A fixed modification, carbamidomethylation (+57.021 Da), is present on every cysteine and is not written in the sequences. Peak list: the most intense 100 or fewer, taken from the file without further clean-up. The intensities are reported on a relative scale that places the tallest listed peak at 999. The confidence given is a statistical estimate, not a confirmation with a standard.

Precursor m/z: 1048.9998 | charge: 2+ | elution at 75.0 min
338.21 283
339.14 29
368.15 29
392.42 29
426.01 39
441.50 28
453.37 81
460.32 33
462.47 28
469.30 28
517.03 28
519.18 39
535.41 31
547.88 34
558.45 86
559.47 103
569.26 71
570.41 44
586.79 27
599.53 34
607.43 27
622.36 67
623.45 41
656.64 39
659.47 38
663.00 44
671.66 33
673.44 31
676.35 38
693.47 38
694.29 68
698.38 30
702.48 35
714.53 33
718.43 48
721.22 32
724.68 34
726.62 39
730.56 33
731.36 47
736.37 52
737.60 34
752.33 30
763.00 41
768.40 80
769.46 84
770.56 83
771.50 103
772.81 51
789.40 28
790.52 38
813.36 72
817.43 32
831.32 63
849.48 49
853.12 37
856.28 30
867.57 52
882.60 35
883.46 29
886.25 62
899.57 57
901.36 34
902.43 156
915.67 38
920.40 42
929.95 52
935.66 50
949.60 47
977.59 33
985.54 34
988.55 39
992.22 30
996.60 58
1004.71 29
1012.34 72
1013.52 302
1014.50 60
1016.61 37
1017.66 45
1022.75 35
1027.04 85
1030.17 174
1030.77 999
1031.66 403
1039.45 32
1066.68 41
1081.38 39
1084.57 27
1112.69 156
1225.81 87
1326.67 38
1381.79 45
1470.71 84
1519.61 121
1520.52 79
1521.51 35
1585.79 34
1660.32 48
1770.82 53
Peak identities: a7+ 599.53, y5+ 698.38, y6-NH3+ 768.40, b9+ 771.50, y7+ 899.57, b11+ 985.54, y8-NH3+ 996.60, y8+ 1013.52, y8+ isotope 1014.50, b12-H2O+ 1066.68, b12+ 1084.57, y9+ 1112.69, y10+ 1225.81, y11+ 1326.67, b15-H2O+ 1381.79, y13+ 1470.71, y14+ 1585.79
Peptide: NIVGGADGSTIVNNSQEMYK [almost certain]
Modified residues: none; Theoretical neutral mass: 2095.9844 Da; Precursor mass error: +0.3 ppm; Share of listed intensity explained: 19%; Bonds covered: 8 of 19; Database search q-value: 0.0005; Source protein: E3 ubiquitin-protein ligase DMA2 (DMA2, P53924); Protein's organism: Saccharomyces cerevisiae; Order not shown by the fragments: N1-A6, G8-S9, N14-S15, Q16-K20

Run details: Sample source (organism): Saccharomyces cerevisiae. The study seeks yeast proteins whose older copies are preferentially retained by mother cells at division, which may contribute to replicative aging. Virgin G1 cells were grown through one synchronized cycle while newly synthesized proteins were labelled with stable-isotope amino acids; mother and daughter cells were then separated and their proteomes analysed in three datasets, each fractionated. Conditions of this sample: run type: fraction series; material: mother cells; time: one synchronized cell cycle from virgin G1 cells; fraction: 3. The digestion used trypsin. Data acquired on LTQ Orbitrap. Fragment tolerance: 0.5 m/z.